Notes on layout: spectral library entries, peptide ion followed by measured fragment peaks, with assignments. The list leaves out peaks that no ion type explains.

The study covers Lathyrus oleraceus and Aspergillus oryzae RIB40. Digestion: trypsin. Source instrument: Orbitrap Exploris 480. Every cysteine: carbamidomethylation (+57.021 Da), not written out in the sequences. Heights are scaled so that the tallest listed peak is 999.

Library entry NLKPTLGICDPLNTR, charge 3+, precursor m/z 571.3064
133.043  196 [Imm-C(cam)]
175.119  135 [y1]
200.139  177 [a2]
228.134  77 [b2]
300.678  151 [y5(2+)]
390.209  86 [y3]
600.348  999 [y5]
715.375  165 [y6]
724.432  317 [b7]
875.395  306 [y7]
Confidence: secure

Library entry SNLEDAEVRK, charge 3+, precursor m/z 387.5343
129.104  474 [y1-H2O]
147.113  360 [y1]
202.082  524 [b2]
402.283  736 [y3]
414.712  619 [y7-H2O(2+)]
531.330  670 [y4]
602.365  534 [y5]
717.399  999 [y6]
Confidence: secure

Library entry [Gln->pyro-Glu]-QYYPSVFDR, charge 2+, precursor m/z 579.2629
120.081  56 [Imm-F]
136.076  999 [Imm-Y]
157.096  81 [PS-CO internal]
175.120  115 [y1]
185.092  78 [PS internal]
247.111  55 [a2]
360.686  288 [y6(2+)]
437.216  252 [y3]
536.285  170 [y4]
623.311  314 [y5]
720.370  682 [y6]
Confidence: secure

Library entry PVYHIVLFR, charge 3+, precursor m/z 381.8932
120.081  343 [Imm-F]
136.076  205 [Imm-Y]
158.093  66 [y1-NH3]
169.134  282 [a2]
175.119  258 [y1]
185.165  115 [IV-CO internal]
197.129  121 [b2]
213.160  60 [IV internal]
223.156  71 [HI-CO internal]
233.165  126 [LF-CO internal]
249.129  158 [b4(2+)]
251.151  75 [HI internal]
261.161  50 [LF internal]
273.135  153 [YH-CO internal]
301.129  255 [YH internal]
305.162  139 [y2-NH3]
305.672  45 [b5(2+)]
322.187  140 [y2]
355.204  22 [b6(2+)]
360.190  104 [b3]
392.745  485 [y6(2+)]
414.214  51 [YHI internal]
418.245  35 [y3-NH3]
435.271  657 [y3]
469.255  231 [a4]
474.279  125 [y7(2+)]
485.285  34 [b8(2+)]
497.252  494 [b4]
517.313  38 [y4-NH3]
523.813  124 [y8(2+)]
534.340  999 [y4]
610.337  70 [b5]
647.425  620 [y5]
784.479  144 [y6]
947.553  22 [y7]
Confidence: secure

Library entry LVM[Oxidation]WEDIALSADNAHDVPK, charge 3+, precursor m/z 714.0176
129.103  307 [y1-H2O]
159.093  217 [Imm-W]
185.165  993 [a2]
213.160  848 [b2]
244.166  667 [y2]
360.196  581 [b3]
463.163  208 [M[Oxidation]WE internal]
527.251  262 [y10(2+)]
578.196  238 [M[Oxidation]WED internal]
675.849  201 [y13(2+)]
780.398  265 [y7]
790.359  244 [b6]
797.893  274 [y15(2+)]
890.940  327 [y16(2+)]
1053.499  999 [y10]
1166.586  425 [y11]
1237.631  494 [y12]
Confidence: secure